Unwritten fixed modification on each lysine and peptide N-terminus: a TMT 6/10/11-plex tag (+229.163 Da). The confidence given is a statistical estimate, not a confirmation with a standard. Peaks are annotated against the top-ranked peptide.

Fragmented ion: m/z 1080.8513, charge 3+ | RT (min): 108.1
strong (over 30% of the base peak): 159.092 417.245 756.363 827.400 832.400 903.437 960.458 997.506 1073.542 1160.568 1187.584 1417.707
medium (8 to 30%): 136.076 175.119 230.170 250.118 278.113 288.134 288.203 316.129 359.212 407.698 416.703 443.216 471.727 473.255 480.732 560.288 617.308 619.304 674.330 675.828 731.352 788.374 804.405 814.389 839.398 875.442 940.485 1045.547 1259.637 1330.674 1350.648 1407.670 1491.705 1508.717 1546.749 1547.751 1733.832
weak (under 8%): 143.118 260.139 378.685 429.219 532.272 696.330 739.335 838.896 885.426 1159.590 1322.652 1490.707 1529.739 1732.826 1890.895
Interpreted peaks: 136.076 (Imm-Y), 159.092 (Imm-W), 175.119 (y1), 230.170 (tag ion), 250.118 (internal-NY-CO), 260.139 (internal-TW-CO), 278.113 (internal-NY), 288.134 (internal-TW), 288.203 (y2), 316.129 (internal-WE), 359.212 (b1), 378.685 (y6²⁺), 417.245 (y3), 473.255 (b3), 532.272 (y4), 560.288 (b4), 617.308 (b5), 619.304 (y5), 674.330 (b6), 731.352 (b7), 739.335 (y6-NH3), 756.363 (y6), 804.405 (a8), 814.389 (b8-H2O), 827.400 (y7), 832.400 (b8), 875.442 (a9), 885.426 (b9-H2O), 903.437 (b9), 940.485 (y8), 960.458 (b10), 997.506 (y9), 1045.547 (a11), 1073.542 (b11), 1159.590 (a12), 1160.568 (y10), 1187.584 (b12), 1259.637 (y11), 1322.652 (a13), 1330.674 (y12), 1350.648 (b13), 1407.670 (b14), 1417.707 (y13), 1490.707 (b15-H2O), 1491.705 (b15-H2O 13C), 1508.717 (b15), 1546.749 (y14), 1547.751 (y14 13C), 1732.826 (y15), 1733.832 (y15 13C), 1890.895 (y17)
First choice: EGGSGGGTAGLNYGTWESAVYGLAHSDELR [99%]
PTMs: only the fixed ones
Theoretical neutral mass: 3239.5322 Da
Bond coverage: 28 of 29

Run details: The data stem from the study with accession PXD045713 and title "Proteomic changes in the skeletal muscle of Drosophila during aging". The sample was obtained from Drosophila melanogaster. Protease used: trypsin. Note that the data were acquired on Orbitrap Fusion with HCD fragmentation.